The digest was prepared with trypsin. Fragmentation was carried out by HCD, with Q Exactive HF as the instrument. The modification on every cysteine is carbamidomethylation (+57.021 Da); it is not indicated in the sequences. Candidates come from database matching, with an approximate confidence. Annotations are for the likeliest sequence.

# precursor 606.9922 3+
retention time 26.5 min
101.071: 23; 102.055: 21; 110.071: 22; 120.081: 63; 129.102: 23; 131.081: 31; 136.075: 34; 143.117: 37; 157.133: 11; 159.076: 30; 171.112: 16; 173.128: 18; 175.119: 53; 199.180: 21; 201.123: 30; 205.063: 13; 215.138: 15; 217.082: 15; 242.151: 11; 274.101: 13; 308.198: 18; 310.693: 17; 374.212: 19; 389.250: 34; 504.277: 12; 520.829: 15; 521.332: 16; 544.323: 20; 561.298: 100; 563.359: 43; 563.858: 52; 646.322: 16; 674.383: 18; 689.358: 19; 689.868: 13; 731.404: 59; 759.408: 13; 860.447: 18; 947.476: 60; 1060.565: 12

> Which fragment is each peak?
102.06 is E immonium | 131.08 is a2 | 143.12 is IG-28 internal | 159.08 is b2 | 171.11 is IG internal | 173.13 is LS-28 internal | 175.12 is y1 | 201.12 is LS internal | 205.06 is GM[Oxidation] internal | 215.14 is TL internal | 217.08 is SE internal | 242.15 is AIG internal | 274.10 is SEG internal | 374.21 is M[Oxidation]LL internal | 389.25 is y3 | 504.28 is y4 | 561.30 is y5 | 646.32 is b7 | 674.38 is y6 | 689.36 is y13^2+ | 731.40 is y7 | 759.41 is b8 | 860.45 is y8 | 947.48 is y9 | 1060.57 is y10

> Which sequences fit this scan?
SAIGLGM[Oxidation]LLSEGIGDTLR (confidence 0.99)